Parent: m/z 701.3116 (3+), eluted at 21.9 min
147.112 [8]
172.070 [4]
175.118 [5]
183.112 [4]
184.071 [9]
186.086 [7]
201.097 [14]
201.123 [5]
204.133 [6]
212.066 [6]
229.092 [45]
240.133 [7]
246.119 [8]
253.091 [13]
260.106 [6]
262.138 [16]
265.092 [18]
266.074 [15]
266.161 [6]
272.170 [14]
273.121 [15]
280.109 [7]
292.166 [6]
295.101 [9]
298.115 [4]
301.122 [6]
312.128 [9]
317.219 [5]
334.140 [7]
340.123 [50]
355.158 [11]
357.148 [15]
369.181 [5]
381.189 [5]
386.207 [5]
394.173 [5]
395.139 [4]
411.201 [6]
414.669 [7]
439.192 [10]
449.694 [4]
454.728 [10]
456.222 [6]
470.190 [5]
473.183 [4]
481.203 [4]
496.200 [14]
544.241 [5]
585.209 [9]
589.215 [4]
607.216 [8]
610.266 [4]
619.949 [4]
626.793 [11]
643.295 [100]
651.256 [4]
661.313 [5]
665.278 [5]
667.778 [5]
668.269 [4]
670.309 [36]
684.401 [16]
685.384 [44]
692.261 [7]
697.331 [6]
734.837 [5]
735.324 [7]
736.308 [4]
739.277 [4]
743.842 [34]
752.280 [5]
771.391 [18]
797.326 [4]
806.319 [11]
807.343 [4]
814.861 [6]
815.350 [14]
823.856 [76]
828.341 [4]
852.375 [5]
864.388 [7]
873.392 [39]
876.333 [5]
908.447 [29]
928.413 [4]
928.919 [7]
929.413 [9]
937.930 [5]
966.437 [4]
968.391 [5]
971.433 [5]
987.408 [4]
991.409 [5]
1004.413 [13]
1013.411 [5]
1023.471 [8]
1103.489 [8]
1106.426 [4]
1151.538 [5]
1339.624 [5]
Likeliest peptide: (+57.02)-NGQVC(+57.02)FSTQDHKPC(+57.02)NPR (prob. 0.80); else none of these (prob. 0.20)
Neutral mass: 2100.913 Da
Fragment assignments: 175.118 = y1, 272.170 = y2, 386.207 = y3, 643.295 = y5, 771.391 = y6, 908.447 = y7, 454.728 = y7^2, 1023.471 = y8, 1151.538 = y9, 626.793 = y10^2, 1339.624 = y11, 670.309 = y11^2, 743.842 = y12^2, 823.856 = y13^2, 873.392 = y14^2, 172.070 = b1, 229.092 = b2, 357.148 = b3, 456.222 = b4, 734.837 = y12-H2O^2, 735.324 = y12-NH3^2, 814.861 = y13-H2O^2, 815.350 = y13-NH3^2, 864.388 = y14-H2O^2, 928.413 = y15-H2O^2, 212.066 = b2-NH3, 340.123 = b3-NH3, 439.192 = b4-NH3, 201.097 = a2, 186.086 = GQ internal, 253.091 = DH internal, 260.106 = VC(+57.02) internal, 266.161 = HK internal, 395.139 = C(+57.02)FS internal, 928.919 = y15-H2O^2 iso1, 929.413 = y15-H2O^2 iso2

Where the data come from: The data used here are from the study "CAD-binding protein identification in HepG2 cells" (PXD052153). The sample is from Homo sapiens. Sample details: strain: HepG2; material: cell lysate; genotype: stable expression of FLAG-tagged CAD; treatment: pull-down with bait FLAG-CAD; extract: anti-FLAG M2 affinity purification, on-bead tryptic digest. Proteins were digested with trypsin. Fragment spectra were generated by HCD and measured on Q Exactive.